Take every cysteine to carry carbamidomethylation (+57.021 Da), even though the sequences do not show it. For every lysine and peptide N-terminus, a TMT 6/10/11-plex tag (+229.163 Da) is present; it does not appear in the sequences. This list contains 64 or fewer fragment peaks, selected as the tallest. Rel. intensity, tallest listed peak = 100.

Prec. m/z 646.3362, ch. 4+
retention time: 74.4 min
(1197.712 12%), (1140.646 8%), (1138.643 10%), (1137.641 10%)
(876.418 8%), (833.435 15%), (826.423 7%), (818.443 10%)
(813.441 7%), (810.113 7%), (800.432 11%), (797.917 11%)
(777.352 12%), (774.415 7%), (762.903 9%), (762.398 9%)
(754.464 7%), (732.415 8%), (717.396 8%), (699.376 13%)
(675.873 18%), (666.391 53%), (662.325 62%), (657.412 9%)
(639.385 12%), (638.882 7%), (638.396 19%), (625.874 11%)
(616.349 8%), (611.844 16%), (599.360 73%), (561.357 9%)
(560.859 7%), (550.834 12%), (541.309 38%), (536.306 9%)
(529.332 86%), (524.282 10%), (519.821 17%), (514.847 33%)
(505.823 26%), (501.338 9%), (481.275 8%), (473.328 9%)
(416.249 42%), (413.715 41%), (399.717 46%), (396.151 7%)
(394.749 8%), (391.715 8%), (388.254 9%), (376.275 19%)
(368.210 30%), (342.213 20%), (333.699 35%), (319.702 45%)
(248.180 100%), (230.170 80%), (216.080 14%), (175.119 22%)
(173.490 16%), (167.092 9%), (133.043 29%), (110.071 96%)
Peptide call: WLHCMTDDPPTTKPPTAR [very strong]
PTMs: only the fixed ones
Calculated monoisotopic mass: 2581.3187 Da
Precursor error: -1.2 ppm
Explained intensity: 49%
Bond coverage: 9 of 17
Precursor neutral mass: 2581.316 Da
Peak identities:
(1197.712 12%) y9+, (1140.646 8%) n/a, (1138.643 10%) n/a, (1137.641 10%) n/a
(876.418 8%) n/a, (833.435 15%) n/a, (826.423 7%) b4+, (818.443 10%) n/a
(813.441 7%) y13++, (810.113 7%) n/a, (800.432 11%) n/a, (797.917 11%) n/a
(777.352 12%) n/a, (774.415 7%) n/a, (762.903 9%) n/a, (762.398 9%) n/a
(754.464 7%) int PPTTK, (732.415 8%) n/a, (717.396 8%) n/a, (699.376 13%) n/a
(675.873 18%) n/a, (666.391 53%) b3+, (662.325 62%) n/a, (657.412 9%) int PTTK
(639.385 12%) n/a, (638.882 7%) y10-H2O++, (638.396 19%) a3+, (625.874 11%) n/a
(616.349 8%) n/a, (611.844 16%) n/a, (599.360 73%) y9++, (561.357 9%) n/a
(560.859 7%) n/a, (550.834 12%) y8++, (541.309 38%) y5+, (536.306 9%) n/a
(529.332 86%) b2+, (524.282 10%) y5-NH3+, (519.821 17%) n/a, (514.847 33%) n/a
(505.823 26%) n/a, (501.338 9%) a2+, (481.275 8%) n/a, (473.328 9%) n/a
(416.249 42%) b1+, (413.715 41%) b4++, (399.717 46%) n/a, (396.151 7%) n/a
(394.749 8%) n/a, (391.715 8%) n/a, (388.254 9%) a1+, (376.275 19%) n/a
(368.210 30%) n/a, (342.213 20%) n/a, (333.699 35%) b3++, (319.702 45%) n/a
(248.180 100%) n/a, (230.170 80%) intact tag, (216.080 14%) n/a, (175.119 22%) y1+
(173.490 16%) n/a, (167.092 9%) n/a, (133.043 29%) imm. C(cam), (110.071 96%) imm. H

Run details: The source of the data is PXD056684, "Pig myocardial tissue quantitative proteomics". The sample analysed here came from Sus scrofa domesticus. Protease used: trypsin. Acquisition details: instrument Orbitrap Fusion, fragmentation HCD.